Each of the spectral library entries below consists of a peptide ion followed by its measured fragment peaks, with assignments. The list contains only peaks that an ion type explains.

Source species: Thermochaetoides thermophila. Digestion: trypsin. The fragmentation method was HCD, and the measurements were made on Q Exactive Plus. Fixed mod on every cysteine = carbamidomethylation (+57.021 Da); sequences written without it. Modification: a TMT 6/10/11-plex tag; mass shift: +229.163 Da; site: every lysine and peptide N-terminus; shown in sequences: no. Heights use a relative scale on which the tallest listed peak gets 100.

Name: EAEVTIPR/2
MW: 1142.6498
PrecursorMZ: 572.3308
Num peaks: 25
112.087 8 imm. R-NH3
158.092 6 y1-NH3
175.119 31 y1
230.170 46 whole tag
255.145 69 y2-NH3
272.171 37 y2
331.217 14 a1
359.212 27 b1
368.229 5 y3-NH3
385.254 7 y3
430.249 9 b2
486.302 9 y4
531.298 5 a3
559.292 48 b3
563.326 20 precursor-H2O++
585.371 34 y5
658.361 41 b4
714.416 13 y6
731.412 5 a5
741.397 38 b5-H2O
759.408 100 b5
785.451 44 y7
844.497 9 a6
854.481 25 b6-H2O
872.492 45 b6
Confidence: almost certain

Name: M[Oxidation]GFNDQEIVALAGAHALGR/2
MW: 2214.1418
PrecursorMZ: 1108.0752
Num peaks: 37
110.071 2 imm. H
175.118 3 y1
230.170 9 whole tag
232.140 2 y2
345.223 1 y3
370.227 2 b2-CH4SO
377.205 2 b1
416.260 2 y4
517.295 2 b3-CH4SO
536.293 1 y5-NH3
553.321 3 y5
624.356 1 y6
631.338 3 b4-CH4SO
681.377 4 y7
746.365 12 b5-CH4SO
752.415 5 y8
810.364 3 b5
865.500 3 y9
874.419 2 b6-CH4SO
936.538 7 y10
1003.465 5 b7-CH4SO
1035.602 6 y11
1076.076 100 precursor-CH4SO++
1099.067 1 precursor-H2O++
1099.566 3 precursor-NH3++
1116.549 4 b8-CH4SO
1148.686 4 y12
1180.548 2 b8
1215.615 4 b9-CH4SO
1277.731 3 y13
1286.659 3 b10-CH4SO
1388.764 2 y14-NH3
1399.732 2 b11-CH4SO
1405.787 9 y14
1520.812 1 y15
1598.830 1 b14-CH4SO
1634.846 1 y16
Confidence: almost certain

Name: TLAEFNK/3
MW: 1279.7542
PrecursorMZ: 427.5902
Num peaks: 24
102.055 6 imm. E
120.080 100 imm. F
201.086 2 int(AE)
230.170 44 whole tag
262.118 2 int(FN)
303.222 4 a1
331.217 24 b1
376.275 52 y1
416.306 11 a2
444.301 64 b2
472.307 2 y2-H2O
473.291 22 y2-NH3
487.343 9 a3
490.317 71 y2
515.338 75 b3
616.385 21 a4
620.359 5 y3-NH3
626.370 2 b4-H2O
637.386 19 y3
644.380 81 b4
748.418 4 y4-H2O
749.405 4 y4-NH3
763.454 2 a5
791.448 4 b5
Confidence: almost certain